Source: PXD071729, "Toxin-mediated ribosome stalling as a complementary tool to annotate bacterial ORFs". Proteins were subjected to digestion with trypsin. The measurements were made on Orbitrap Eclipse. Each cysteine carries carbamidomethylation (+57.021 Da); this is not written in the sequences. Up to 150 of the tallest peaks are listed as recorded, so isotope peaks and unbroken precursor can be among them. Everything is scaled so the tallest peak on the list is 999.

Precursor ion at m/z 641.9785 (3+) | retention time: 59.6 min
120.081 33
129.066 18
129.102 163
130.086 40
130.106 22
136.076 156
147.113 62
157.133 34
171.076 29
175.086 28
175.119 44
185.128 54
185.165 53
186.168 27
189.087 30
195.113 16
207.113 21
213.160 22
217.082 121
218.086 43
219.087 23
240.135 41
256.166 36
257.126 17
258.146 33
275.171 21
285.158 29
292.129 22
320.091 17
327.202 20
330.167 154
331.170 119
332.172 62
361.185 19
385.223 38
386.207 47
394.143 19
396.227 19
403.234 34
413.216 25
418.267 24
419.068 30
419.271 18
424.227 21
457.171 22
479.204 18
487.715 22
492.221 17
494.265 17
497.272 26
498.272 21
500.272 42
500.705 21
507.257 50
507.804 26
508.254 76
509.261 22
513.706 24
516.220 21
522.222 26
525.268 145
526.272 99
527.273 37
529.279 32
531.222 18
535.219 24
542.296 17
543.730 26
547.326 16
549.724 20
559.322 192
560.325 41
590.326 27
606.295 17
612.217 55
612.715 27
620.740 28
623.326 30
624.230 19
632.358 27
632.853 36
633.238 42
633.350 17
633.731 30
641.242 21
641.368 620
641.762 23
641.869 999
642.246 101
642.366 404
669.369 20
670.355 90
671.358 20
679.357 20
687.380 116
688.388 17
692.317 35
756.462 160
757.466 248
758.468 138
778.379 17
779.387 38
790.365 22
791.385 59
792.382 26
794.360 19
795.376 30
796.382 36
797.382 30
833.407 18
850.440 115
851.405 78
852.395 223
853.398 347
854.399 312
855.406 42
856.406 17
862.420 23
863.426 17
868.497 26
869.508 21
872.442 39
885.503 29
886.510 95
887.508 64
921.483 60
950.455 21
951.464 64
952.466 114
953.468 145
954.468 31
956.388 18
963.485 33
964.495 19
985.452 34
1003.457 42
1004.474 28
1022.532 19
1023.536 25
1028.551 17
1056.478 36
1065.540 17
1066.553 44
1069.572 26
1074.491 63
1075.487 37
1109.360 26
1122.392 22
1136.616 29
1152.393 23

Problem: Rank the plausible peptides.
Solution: LAAAW[+15.9949]GGSGSEAYQGVQQK
Assignment confidence: 0.90

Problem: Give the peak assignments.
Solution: [(129.102, "y1-H2O"), (130.086, "y1-NH3"), (130.106, "y1-H2O isotope"), (136.076, "imm(Y)"), (147.113, "y1"), (157.133, "a2"), (185.128, "b2"), (256.166, "b3"), (258.146, "y2-NH3"), (275.171, "y2"), (285.158, "QGV internal"), (327.202, "b4"), (385.223, "y3-H2O"), (386.207, "y3-NH3"), (403.234, "y3"), (413.216, "QGVQ internal"), (529.279, "b5"), (542.296, "y5-NH3"), (559.322, "y5"), (560.325, "y5 isotope"), (670.355, "y6-NH3"), (671.358, "y6-NH3 isotope"), (687.380, "y6"), (688.388, "y6 isotope"), (790.365, "y15-H2O++"), (833.407, "y7-NH3"), (850.440, "y7"), (921.483, "y8"), (985.452, "b11-H2O"), (1003.457, "b11"), (1056.478, "b12-H2O"), (1074.491, "b12"), (1075.487, "b12 isotope")]

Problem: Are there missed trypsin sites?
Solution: Count: 0.

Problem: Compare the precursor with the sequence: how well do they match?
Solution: The error is +0.7 ppm relative to the theoretical m/z of 641.9780.